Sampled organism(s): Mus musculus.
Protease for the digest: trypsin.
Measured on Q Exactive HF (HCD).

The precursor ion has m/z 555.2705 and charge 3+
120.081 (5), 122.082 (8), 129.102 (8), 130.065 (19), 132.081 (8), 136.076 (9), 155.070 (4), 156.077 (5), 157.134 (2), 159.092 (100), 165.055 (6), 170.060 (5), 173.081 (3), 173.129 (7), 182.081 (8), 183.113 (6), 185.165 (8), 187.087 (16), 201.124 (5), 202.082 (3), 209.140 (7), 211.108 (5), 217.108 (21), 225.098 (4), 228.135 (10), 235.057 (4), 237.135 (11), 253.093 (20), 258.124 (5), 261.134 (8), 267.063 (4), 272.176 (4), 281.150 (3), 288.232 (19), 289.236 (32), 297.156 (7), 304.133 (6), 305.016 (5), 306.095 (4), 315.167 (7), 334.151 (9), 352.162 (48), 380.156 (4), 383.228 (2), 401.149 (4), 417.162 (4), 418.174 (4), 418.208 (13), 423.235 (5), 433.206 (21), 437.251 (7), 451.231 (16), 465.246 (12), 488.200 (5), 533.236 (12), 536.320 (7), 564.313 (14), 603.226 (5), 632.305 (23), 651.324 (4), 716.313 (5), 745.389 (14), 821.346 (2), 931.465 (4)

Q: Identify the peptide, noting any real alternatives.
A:
* LNSLCMAWLVDHVY (0.99)

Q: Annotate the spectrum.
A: immonium Y = 136.076; immonium W = 159.092; y1 = 182.081; b2-NH3 = 211.108; b2 = 228.135; y2 = 281.150; b3-H2O = 297.156; internal-SLC = 304.133; internal-CMA = 306.095; b3 = 315.167; internal-VDH = 352.162; internal-NSLC = 418.174; y3 = 418.208; internal-VDHV = 451.231; internal-LVDH = 465.246; y4 = 533.236; y5 = 632.305; b7-NH3 = 716.313; y6 = 745.389; y7 = 931.465

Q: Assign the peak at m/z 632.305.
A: The ion at m/z 632.305 is y5, corresponding to the last 5 residues (VDHVY), charge 1+.